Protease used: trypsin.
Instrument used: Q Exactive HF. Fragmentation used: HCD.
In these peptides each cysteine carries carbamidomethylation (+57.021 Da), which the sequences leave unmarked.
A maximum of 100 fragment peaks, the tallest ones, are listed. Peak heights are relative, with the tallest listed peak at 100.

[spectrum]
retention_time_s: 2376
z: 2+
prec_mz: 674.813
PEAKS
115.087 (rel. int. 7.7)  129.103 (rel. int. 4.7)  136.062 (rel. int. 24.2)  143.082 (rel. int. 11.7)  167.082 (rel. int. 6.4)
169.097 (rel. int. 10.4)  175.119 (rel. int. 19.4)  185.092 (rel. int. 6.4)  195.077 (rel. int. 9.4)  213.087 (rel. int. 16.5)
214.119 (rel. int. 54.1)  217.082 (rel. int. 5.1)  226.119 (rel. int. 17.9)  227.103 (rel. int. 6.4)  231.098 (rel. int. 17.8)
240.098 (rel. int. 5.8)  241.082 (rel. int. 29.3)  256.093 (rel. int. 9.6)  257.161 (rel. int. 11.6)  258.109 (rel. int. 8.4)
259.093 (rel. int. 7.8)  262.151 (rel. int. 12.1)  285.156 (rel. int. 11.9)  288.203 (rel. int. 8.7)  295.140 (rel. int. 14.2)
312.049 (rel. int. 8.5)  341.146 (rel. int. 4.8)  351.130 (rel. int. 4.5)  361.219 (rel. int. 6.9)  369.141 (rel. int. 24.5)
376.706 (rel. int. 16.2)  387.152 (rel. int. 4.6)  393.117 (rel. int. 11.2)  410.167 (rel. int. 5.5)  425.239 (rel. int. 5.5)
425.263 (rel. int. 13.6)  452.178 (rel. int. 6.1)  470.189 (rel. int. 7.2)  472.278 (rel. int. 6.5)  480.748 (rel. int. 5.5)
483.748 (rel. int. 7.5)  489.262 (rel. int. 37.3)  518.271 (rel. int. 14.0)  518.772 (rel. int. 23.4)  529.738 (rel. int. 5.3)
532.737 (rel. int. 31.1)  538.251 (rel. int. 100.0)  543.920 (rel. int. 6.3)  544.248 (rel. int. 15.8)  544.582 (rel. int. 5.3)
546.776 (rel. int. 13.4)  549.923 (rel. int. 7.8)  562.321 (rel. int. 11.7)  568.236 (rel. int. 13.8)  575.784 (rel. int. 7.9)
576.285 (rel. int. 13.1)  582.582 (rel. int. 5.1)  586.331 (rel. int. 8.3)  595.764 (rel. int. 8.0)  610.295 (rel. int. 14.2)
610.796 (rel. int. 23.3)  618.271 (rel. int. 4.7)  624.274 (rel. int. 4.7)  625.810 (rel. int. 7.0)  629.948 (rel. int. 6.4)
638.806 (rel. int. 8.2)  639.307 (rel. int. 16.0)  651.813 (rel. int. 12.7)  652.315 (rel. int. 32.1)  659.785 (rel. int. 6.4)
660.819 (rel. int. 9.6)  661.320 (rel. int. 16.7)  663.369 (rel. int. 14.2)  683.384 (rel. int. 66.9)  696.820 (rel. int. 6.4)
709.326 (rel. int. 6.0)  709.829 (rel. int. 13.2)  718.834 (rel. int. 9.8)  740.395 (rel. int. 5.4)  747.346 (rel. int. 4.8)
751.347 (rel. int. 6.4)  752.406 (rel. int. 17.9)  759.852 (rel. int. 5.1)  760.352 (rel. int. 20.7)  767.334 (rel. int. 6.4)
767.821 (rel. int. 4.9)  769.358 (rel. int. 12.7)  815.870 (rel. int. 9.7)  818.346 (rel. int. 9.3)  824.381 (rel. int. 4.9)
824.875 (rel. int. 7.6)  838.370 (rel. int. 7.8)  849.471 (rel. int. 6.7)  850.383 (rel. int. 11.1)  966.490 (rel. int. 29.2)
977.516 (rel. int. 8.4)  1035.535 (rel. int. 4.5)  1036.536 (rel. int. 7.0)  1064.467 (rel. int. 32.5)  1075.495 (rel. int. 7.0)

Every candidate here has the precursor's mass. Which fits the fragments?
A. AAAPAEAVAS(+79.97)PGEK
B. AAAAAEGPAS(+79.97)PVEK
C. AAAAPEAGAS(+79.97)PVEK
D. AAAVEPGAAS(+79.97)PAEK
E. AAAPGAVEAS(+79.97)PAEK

Pick C, AAAAPEAGAS(+79.97)PVEK.

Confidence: almost certain
Ions assigned:
- a2, 115.09
- y1-18, 129.10
- b2, 143.08
- b3, 214.12
- a4, 257.16
- b4, 285.16
- y4, 472.28
- y10-98^2, 483.75
- y10^2, 532.74
- b8, 639.31
- y8-98, 740.40
- y7, 767.33
- y8, 838.37
- y10-98, 966.49
- y10, 1064.47